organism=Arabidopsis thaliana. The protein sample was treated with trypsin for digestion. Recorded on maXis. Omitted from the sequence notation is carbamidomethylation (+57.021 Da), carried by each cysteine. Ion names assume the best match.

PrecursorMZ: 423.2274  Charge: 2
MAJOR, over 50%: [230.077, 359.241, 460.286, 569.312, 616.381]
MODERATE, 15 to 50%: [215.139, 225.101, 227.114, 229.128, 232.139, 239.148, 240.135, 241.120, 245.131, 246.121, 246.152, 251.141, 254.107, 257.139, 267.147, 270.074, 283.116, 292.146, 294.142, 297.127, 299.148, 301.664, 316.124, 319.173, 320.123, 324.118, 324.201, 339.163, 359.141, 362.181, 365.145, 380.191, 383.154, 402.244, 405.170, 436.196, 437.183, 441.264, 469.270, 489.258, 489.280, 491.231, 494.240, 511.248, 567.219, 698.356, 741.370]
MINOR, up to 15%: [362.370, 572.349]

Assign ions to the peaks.
246.152 → y2
359.241 → y3
460.286 → y4
616.381 → y6
230.077 → b2
229.128 → y2-NH3
270.074 → b3-NH3

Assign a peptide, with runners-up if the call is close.
NDGVTIAR, probability 95%

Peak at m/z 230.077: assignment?
The signal at m/z 230.077 corresponds to b2, namely the first 2 residues (ND), charge 1+.

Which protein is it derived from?
Chaperonin 60 subunit alpha 1, chloroplastic (CPN60A1, P21238), residues 95 to 102 (not unique: other genes encoding it, 1).

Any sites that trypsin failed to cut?
No missed cleavages.